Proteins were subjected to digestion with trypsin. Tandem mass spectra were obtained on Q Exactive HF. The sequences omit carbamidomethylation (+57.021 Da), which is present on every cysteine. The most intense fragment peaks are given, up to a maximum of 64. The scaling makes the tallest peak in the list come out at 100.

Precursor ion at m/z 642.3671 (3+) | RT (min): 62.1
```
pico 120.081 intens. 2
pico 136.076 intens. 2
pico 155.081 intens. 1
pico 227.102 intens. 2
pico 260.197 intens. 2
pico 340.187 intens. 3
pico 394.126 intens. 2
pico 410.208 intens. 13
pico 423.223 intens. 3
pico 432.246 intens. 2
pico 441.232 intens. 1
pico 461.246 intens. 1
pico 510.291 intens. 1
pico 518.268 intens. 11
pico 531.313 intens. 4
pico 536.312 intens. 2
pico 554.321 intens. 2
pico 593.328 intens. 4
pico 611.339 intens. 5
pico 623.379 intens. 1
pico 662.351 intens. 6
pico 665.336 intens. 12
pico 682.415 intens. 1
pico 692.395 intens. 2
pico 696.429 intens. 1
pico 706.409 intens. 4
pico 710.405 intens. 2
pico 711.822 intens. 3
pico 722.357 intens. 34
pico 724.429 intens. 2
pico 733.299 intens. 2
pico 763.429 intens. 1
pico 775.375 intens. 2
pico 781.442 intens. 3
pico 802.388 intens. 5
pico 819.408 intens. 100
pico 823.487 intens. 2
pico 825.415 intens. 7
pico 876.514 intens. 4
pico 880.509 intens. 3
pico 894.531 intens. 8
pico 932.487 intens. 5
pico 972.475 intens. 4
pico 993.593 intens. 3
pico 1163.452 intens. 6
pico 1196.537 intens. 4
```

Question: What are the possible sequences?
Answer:
1) LGLPELTLGVLPGFGGTQR - 0.98

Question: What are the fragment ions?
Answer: 120.081: immonium F; 155.081: PG internal; 227.102: PE internal; 340.187: LPE internal; 410.208: y8^2; 441.232: PELT internal; 461.246: y4; 510.291: b5; 518.268: y5; 554.321: PELTL internal; 611.339: PELTLG internal; 623.379: b6; 665.336: y6; 696.429: a7; 706.409: b7-H2O; 722.357: y7; 724.429: b7; 802.388: y8-NH3; 819.408: y8; 876.514: b9-H2O; 894.531: b9; 932.487: y9; 993.593: b10

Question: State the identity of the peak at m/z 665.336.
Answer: m/z: 665.336 | Ion: y6 | Description: the last 6 residues (FGGTQR), charge 1+

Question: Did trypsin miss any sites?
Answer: None were missed.